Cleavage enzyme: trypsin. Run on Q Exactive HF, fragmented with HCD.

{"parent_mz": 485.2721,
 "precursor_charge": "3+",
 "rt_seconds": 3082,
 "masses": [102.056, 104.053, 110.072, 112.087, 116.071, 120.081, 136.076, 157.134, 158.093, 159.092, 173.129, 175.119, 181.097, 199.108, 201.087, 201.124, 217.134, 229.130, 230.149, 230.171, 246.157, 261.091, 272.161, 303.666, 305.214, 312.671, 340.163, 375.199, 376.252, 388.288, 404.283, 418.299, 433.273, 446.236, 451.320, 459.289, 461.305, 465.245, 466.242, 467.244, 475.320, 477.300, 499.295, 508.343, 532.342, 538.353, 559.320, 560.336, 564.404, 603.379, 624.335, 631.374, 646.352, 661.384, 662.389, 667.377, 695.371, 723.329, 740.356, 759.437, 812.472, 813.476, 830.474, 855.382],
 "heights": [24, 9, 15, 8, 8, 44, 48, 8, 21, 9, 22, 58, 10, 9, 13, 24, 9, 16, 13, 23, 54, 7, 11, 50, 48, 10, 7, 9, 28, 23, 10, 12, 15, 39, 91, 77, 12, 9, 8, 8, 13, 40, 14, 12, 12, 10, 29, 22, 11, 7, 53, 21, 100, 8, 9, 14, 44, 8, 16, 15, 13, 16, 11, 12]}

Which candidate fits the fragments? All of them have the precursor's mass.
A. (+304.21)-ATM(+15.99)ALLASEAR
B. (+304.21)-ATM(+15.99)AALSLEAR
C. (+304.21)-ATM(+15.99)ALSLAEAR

Option C: (+304.21)-ATM(+15.99)ALSLAEAR.

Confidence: secure
Assigned peaks:
| m/z | ion |
|---|---|
| 175.119 | y1 +R |
| 246.157 | y2 +A |
| 375.199 | y3 +E |
| 446.236 | y4 +A |
| 559.320 | y5 +L |
| 646.352 | y6 +S |
| 759.437 | y7 +L |
| 830.474 | y8 +A |
| 376.252 | b1 +(+304.21)-A |
| 477.300 | b2 +T |
| 624.335 | b3 +M(+15.99) |
| 695.371 | b4 +A |
| 158.093 | y1-NH3 |
| 229.130 | y2-NH3 |
| 459.289 | b2-H2O |
| 560.336 | b3-CH4SO |
| 631.374 | b4-CH4SO |
| 667.377 | a4 |
| 173.129 | internal LS-CO |
| 201.087 | internal AE |
| 201.124 | internal LS |
| 272.161 | internal ALS |
| 102.056 | E immonium |
| 104.053 | M immonium |
| 112.087 | R-NH3 immonium |
| 305.214 | cleaved tag |